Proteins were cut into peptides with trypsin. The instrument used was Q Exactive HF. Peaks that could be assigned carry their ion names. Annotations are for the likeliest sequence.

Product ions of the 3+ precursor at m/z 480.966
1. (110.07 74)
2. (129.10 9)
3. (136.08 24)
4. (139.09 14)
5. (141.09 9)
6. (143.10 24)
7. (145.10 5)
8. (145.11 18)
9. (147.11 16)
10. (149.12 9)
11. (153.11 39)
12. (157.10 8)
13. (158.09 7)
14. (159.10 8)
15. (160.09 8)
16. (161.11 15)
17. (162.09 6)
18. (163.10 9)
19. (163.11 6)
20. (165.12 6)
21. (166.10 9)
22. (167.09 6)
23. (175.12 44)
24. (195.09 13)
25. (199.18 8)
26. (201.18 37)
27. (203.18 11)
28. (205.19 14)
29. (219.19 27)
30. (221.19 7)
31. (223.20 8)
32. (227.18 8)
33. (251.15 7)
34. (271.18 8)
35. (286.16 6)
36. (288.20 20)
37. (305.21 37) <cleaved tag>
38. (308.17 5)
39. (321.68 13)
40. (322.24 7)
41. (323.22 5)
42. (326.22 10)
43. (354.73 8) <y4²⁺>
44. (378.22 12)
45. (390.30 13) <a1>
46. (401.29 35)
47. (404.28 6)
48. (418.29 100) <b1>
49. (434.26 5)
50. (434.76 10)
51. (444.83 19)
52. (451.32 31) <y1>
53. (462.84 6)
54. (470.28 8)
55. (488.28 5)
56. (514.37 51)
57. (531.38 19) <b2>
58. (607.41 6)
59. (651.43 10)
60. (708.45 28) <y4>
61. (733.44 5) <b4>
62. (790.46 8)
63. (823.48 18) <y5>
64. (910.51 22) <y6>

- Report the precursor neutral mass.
  1439.876 Da, where the mass equals 3 times (m/z − 1.00728).

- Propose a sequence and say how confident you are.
  (+304.21)-LLSDLSGK(+304.21) (95%)

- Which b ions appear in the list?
  b1, b2 and b4.